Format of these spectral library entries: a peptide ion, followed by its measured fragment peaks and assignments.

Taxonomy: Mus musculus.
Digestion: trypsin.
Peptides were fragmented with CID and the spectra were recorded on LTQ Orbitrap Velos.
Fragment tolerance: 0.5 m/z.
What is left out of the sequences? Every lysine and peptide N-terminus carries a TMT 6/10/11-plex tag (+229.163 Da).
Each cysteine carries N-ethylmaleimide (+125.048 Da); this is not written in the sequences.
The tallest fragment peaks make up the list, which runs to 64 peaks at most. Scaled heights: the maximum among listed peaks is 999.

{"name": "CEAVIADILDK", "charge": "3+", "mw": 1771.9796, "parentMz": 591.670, "mzs": [300.2, 376.3, 377.2, 390.3, 435.9, 447.0, 463.4, 464.4, 471.5, 473.2, 477.3, 479.5, 491.3, 492.3, 496.2, 503.3, 517.6, 518.3, 522.4, 526.4, 529.1, 535.5, 551.0, 554.5, 561.1, 562.0, 564.0, 569.9, 571.6, 574.2, 577.9, 578.9, 580.0, 582.9, 583.7, 586.2, 604.4, 605.4, 606.3, 616.3, 619.7, 620.3, 635.7, 636.4, 642.2, 643.1, 652.3, 658.7, 662.4, 692.5, 699.6, 700.4, 717.5, 718.5, 739.3, 740.3, 757.4, 758.3, 870.4, 871.5, 920.6, 1056.4, 1057.5, 1058.4], "intensities": [46, 198, 37, 52, 211, 31, 46, 29, 103, 67, 43, 36, 494, 114, 71, 48, 74, 103, 54, 35, 385, 31, 41, 55, 49, 28, 33, 44, 148, 39, 49, 37, 54, 49, 67, 54, 325, 146, 29, 61, 148, 69, 61, 77, 999, 67, 31, 31, 30, 72, 135, 29, 83, 45, 30, 41, 81, 58, 48, 35, 35, 288, 241, 43], "assignment": ["", "y(1)", "y(1)+i", "", "b(5)²⁺", "", "", "", "b(6)²⁺", "", "", "", "y(2)", "y(2)+i", "", "", "", "", "", "", "b(7)²⁺", "", "", "", "", "", "", "", "", "", "", "", "", "", "", "", "y(3)", "y(3)+i", "", "", "", "", "", "", "b(9)²⁺", "", "", "", "", "", "b(10)²⁺", "", "y(4)", "y(4)+i", "b(4)-H2O", "", "b(4)", "", "b(5)", "", "", "b(7)", "b(7)+i", ""]}
Estimated confidence: 99%

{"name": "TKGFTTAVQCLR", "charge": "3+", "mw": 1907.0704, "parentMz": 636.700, "mzs": [330.8, 373.5, 376.3, 433.0, 446.9, 472.3, 483.4, 497.5, 502.6, 516.2, 527.3, 534.1, 539.2, 545.6, 547.7, 548.4, 569.5, 574.4, 576.9, 583.6, 584.5, 585.9, 587.0, 616.4, 618.9, 620.1, 621.3, 622.3, 623.4, 625.1, 626.1, 631.0, 668.4, 685.9, 697.2, 710.1, 731.7, 739.4, 743.4, 744.4, 767.5, 768.5, 775.0, 788.3, 789.8, 797.5, 802.7, 811.3, 814.3, 821.6, 838.3, 840.2, 842.5, 854.9, 867.2, 868.0, 876.1, 877.2, 878.0, 879.0, 915.4, 916.4, 1016.5, 1017.5], "intensities": [66, 90, 162, 177, 165, 72, 60, 133, 51, 60, 55, 59, 169, 79, 89, 111, 91, 72, 66, 758, 56, 512, 60, 56, 116, 55, 268, 548, 69, 148, 80, 328, 108, 272, 408, 58, 112, 271, 72, 56, 290, 53, 76, 57, 167, 87, 79, 211, 56, 54, 65, 142, 50, 61, 111, 106, 999, 950, 390, 59, 96, 69, 67, 57], "assignment": ["", "b(3)²⁺", "", "", "b(4)²⁺", "", "", "b(5)²⁺", "", "y(3)", "", "", "", "", "b(6)²⁺", "", "", "", "", "b(7)²⁺", "", "", "", "", "", "", "", "", "", "", "", "parent-H2O³⁺", "", "", "b(9)²⁺", "", "", "", "y(5)", "", "", "", "", "", "y(11)²⁺", "", "", "b(10)²⁺", "y(6)", "", "", "", "", "", "", "b(11)²⁺", "", "", "", "", "y(7)", "y(7)+i", "y(8)", ""]}
Estimated confidence: 99%

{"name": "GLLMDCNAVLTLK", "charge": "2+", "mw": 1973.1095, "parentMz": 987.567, "mzs": [376.3, 644.2, 683.5, 703.5, 740.5, 759.5, 760.5, 873.4, 877.9, 892.5, 902.7, 908.3, 914.8, 915.6, 924.1, 931.1, 935.3, 952.7, 954.4, 959.4, 960.4, 962.5, 965.3, 966.0, 967.0, 969.1, 973.1, 975.7, 978.8, 999.8, 1000.6, 1022.5, 1087.3, 1095.5, 1101.0, 1112.6, 1114.6, 1115.7, 1116.6, 1121.6, 1139.5, 1140.7, 1158.6, 1172.6, 1191.2, 1196.6, 1215.5, 1216.4, 1222.6, 1229.4, 1264.1, 1271.6, 1299.0, 1299.8, 1300.6, 1347.8, 1357.0, 1384.6, 1386.2, 1461.7, 1817.1, 1817.8, 1819.0, 1819.8], "intensities": [326, 307, 261, 340, 239, 829, 265, 257, 304, 275, 254, 317, 240, 308, 951, 317, 313, 292, 360, 559, 356, 274, 768, 561, 392, 410, 486, 409, 880, 259, 256, 367, 386, 373, 303, 268, 999, 612, 433, 252, 407, 253, 367, 327, 322, 367, 898, 319, 315, 256, 258, 713, 569, 248, 290, 249, 243, 367, 290, 310, 272, 304, 288, 345], "assignment": ["y(1)", "b(4)", "", "y(4)", "", "b(5)", "b(5)+i", "y(6)", "", "", "", "", "", "", "", "", "", "", "", "", "", "", "", "", "", "", "", "", "parent-H2O²⁺", "", "", "", "", "", "", "", "", "", "", "", "", "", "", "b(8)", "", "", "y(8)", "y(8)+i", "", "", "", "b(9)", "", "", "", "", "", "b(10)", "", "y(10)", "", "", "", ""]}
Estimated confidence: 99%